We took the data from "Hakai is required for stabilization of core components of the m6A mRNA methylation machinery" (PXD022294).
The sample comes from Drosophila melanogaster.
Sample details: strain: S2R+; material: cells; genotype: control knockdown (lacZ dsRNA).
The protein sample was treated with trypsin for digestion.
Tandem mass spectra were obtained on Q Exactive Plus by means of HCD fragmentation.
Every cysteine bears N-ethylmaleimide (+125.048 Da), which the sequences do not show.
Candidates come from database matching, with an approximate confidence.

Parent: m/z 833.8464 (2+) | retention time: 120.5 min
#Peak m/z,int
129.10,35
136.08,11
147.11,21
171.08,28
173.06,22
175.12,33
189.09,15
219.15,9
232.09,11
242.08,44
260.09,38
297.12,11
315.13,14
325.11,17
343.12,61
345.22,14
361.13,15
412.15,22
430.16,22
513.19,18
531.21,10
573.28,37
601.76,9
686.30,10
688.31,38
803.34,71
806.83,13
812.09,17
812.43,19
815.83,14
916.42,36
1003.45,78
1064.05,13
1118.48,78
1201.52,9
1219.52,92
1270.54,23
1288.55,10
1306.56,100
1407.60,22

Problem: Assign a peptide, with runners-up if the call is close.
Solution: {"DGSTSTDSLDDCGLR": "almost certain"}

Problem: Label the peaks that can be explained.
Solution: {"1306.56": "y11", "1219.52": "y10", "1118.48": "y9", "1003.45": "y8", "803.34": "y6", "343.12": "b4-H2O", "242.08": "b3-H2O", "688.31": "y5", "260.09": "b3", "573.28": "y4", "916.42": "y7", "175.12": "y1", "171.08": "int ST-H2O", "430.16": "b5-H2O", "173.06": "b2", "1407.60": "y12", "189.09": "int ST", "361.13": "b4", "345.22": "y3", "232.09": "a3", "1288.55": "y11-H2O", "531.21": "b6-H2O", "1201.52": "y10-H2O"}

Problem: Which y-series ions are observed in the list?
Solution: y1, y3, y4, y5, y6, y7, y8, y9, y10, y11 and y12.

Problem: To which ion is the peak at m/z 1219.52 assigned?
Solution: The identity of the m/z 1219.52 peak is y10: the last 10 residues (TDSLDDCGLR), charge 1+.